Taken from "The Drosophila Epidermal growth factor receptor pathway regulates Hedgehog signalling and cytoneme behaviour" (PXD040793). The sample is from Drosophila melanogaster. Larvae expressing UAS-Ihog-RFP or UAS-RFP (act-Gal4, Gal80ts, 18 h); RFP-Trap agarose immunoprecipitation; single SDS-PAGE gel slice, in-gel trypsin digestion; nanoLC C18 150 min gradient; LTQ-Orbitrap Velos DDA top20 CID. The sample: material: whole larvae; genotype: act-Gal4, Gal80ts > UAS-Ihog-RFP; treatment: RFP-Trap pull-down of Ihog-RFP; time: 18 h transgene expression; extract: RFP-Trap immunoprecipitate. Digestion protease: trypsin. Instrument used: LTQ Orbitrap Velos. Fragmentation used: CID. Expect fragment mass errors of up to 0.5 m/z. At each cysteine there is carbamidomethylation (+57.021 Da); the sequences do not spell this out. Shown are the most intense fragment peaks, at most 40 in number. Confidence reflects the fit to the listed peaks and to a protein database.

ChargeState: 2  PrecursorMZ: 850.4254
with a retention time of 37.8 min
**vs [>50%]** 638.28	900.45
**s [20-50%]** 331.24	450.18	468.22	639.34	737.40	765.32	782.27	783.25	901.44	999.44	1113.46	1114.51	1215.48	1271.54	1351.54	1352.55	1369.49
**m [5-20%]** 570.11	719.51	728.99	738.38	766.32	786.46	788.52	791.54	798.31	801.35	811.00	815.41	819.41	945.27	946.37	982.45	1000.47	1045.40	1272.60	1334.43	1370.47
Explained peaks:
331.24 y3
468.22 y4
638.28 y6
737.40 y7
900.45 y8
999.44 y9
1113.46 y10
1271.54 y12
728.99 y14(2+)
1369.49 b13
450.18 y4-18
982.45 y9-17
570.11 b6-17
782.27 b8-18
945.27 b9-18
1045.40 b10-17
1215.48 b12-17
1351.54 b13-18
639.34 y6 13C
738.38 y7 13C
901.44 y8 13C
1000.47 y9 13C
1114.51 y10 13C
1272.60 y12 13C
1370.47 b13 13C
Top hit: ENANGTNVYVGIHPSK
Certainty: 0.99
Mods: none
Error: +2.2 ppm
Matched intensity: 77%
Source protein: GEO07453p1 (RpL26, Q9VVU2)
Protein positions: 88-103
Observed mass: 1698.836 Da
Order not shown by the fragments: E1-N2, A3-N4, G5-T6, G11-I12, P14-K16